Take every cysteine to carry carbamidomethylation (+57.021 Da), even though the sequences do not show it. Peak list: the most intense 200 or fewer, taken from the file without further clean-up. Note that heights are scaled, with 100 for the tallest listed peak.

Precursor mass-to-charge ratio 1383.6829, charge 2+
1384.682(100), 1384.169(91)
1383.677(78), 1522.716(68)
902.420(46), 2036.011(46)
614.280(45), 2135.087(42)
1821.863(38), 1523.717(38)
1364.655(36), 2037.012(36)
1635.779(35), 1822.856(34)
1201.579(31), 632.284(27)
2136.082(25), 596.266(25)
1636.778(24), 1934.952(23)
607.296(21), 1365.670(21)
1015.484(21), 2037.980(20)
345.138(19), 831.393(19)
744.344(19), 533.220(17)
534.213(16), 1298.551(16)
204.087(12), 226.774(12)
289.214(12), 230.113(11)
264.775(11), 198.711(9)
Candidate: STQDTVVTLDALSAYWIASHTTEEK
How sure: very high, 99%
Modifications: none; Monoisotopic mass: 2765.3396 Da; Mass error: +4.2 ppm; Intensity explained: 87%; Backbone bonds with an ion: 13 of 24; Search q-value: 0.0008
Annotated peaks: 607.296 y5, 744.344 y6, 831.393 y7, 902.420 y8, 1201.579 y10, 1364.655 y11, 1522.716 y13, 1635.779 y14, 1821.863 y16, 1934.952 y17, 2036.011 y18, 2135.087 y19, 533.220 b5, 632.284 b6, 614.280 b6-H2O, 1383.677 p++, 230.113 int(TQ), 345.138 int(TQD), 1365.670 y11 M+1, 1384.169 p++ M+1, 1384.682 p++ M+2, 1523.717 y13 M+1, 1636.778 y14 M+1, 1822.856 y16 M+1, 2037.012 y18 M+1, 2136.082 y19 M+1

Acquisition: The specimen is from Mus musculus. The sample: material: cerebrospinal fluid; extract: ENRICH-iST bead enrichment. Digestion: trypsin. The mass spectrometer used for acquisition was Q Exactive.